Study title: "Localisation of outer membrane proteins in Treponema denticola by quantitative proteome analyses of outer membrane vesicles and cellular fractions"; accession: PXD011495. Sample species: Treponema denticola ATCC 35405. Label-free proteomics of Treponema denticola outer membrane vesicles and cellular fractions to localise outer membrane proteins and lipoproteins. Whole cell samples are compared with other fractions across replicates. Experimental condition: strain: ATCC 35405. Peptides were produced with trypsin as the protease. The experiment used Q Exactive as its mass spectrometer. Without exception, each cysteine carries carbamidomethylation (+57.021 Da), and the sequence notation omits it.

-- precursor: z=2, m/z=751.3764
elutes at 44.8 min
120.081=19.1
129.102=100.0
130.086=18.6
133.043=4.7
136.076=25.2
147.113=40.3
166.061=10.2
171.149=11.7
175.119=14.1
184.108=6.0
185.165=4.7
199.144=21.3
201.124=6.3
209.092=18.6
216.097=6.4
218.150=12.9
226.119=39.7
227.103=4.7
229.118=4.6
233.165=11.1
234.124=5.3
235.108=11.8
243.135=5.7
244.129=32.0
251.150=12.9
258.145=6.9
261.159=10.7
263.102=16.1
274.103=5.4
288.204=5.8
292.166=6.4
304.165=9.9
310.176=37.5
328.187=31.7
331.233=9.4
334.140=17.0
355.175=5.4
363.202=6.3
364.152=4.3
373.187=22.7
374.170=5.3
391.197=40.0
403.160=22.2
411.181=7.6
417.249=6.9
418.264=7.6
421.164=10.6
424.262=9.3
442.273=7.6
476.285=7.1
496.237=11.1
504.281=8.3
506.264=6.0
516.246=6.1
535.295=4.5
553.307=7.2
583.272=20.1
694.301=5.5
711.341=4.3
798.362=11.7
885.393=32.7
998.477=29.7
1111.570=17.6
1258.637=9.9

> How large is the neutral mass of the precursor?
1500.738 Da = 2 × (m/z − 1.00728).

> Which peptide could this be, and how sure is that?
DKFILSSQSGEYK (90%)

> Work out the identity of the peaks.
y1-H2O (129.102), y1 (147.113), b3 (391.197), b2-H2O (226.119), y2 (310.176), y8 (885.393), b2 (244.129), y9 (998.477), imm(Y) (136.076), b3-H2O (373.187), y5 (583.272), imm(F) (120.081), y1-NH3 (130.086), y10 (1111.570), y7 (798.362), internal FI-CO (233.165), y4 (496.237), internal FI (261.159), y11 (1258.637), b4 (504.281), a4 (476.285), y2-H2O (292.166), internal SQ (216.097), a3 (363.202), internal LS (201.124), y6-NH3 (694.301), internal SGE (274.103), b3-NH3 (374.170), b2-NH3 (227.103)

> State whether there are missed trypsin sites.
Cleavage was missed after K2, for a total of 1.

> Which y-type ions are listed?
y1, y2, y4, y5, y7, y8, y9, y10 and y11.

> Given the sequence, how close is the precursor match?
Calculated m/z 751.3803 implies an error of -5.2 ppm.